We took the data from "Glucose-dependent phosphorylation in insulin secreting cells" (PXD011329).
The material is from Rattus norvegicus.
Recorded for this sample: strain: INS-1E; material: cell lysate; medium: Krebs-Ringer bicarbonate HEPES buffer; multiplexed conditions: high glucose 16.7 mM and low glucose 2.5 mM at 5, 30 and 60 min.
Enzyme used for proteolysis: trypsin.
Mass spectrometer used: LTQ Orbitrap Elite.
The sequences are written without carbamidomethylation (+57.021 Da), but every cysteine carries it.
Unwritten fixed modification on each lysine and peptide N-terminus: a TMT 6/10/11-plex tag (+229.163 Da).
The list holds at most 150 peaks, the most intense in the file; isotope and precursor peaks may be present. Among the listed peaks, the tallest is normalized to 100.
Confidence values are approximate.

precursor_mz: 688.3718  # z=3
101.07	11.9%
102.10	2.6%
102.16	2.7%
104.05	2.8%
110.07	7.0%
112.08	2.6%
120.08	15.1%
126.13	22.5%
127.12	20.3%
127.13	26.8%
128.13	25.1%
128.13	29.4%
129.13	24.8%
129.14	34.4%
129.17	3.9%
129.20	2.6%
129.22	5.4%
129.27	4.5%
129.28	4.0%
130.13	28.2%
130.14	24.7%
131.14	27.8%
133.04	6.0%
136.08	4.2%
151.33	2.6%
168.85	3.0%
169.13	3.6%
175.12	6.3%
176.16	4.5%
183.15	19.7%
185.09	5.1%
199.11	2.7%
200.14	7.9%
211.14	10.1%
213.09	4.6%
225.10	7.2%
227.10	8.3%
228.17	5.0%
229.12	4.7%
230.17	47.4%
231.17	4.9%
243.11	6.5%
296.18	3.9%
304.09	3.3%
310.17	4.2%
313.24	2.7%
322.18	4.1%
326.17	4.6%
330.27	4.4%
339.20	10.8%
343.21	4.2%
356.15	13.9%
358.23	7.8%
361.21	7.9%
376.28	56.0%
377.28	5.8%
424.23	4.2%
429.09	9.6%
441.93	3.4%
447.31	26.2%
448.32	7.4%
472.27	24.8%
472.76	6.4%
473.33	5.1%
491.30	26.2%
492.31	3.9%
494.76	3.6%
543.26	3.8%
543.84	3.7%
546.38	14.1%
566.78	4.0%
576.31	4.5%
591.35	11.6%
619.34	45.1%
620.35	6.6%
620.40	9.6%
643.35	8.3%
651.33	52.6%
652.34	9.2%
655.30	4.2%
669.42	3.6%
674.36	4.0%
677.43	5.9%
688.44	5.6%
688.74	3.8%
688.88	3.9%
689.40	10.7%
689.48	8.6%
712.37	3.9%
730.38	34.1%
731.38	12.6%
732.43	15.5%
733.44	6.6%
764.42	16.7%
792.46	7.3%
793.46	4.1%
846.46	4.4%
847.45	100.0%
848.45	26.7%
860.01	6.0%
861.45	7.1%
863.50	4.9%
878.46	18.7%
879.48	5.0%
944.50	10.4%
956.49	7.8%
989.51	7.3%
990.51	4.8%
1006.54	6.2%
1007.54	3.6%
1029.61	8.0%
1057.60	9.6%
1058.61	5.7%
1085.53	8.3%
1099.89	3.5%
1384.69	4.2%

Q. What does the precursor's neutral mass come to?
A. 2062.094 Da. Working: subtract the proton mass 1.00728 from the m/z, then multiply by 3.

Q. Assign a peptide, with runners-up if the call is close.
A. QNFIDPLQNLCDK
Confidence in the match: very high

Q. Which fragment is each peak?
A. 101.07 -> Imm-Q | 120.08 -> Imm-F | 126.13 -> reporter ion | 127.12 -> reporter ion | 127.13 -> reporter ion | 128.13 -> reporter ion | 128.13 -> reporter ion | 129.13 -> reporter ion | 129.14 -> reporter ion | 130.13 -> reporter ion | 130.14 -> reporter ion | 131.14 -> reporter ion | 133.04 -> Imm-C(cam) | 183.15 -> int PL-CO | 185.09 -> int DP-CO | 211.14 -> int PL | 213.09 -> int DP | 229.12 -> int ID | 230.17 -> intact tag | 231.17 -> intact tag isotope | 243.11 -> int QN | 326.17 -> y(3)^2 | 339.20 -> int PLQ | 358.23 -> b(1) | 376.28 -> y(1) | 377.28 -> y(1) isotope | 472.27 -> b(2) | 491.30 -> y(2) | 494.76 -> y(6)-H2O^2 | 591.35 -> a(3) | 619.34 -> b(3) | 620.35 -> b(3) isotope | 651.33 -> y(3) | 652.34 -> y(3) isotope | 732.43 -> b(4) | 764.42 -> y(4) | 847.45 -> b(5) | 848.45 -> b(5) isotope | 878.46 -> y(5) | 944.50 -> b(6) | 1057.60 -> b(7)

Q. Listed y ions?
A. y1, y2, y3, y4 and y5.

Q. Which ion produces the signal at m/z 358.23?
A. For m/z 358.23, the assignment is b(1): the first residue (Q), charge 1+.

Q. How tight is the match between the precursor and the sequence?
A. That is an error of +0.6 ppm, since the calculated m/z is 688.3714.

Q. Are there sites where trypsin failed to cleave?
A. Missed sites: 0.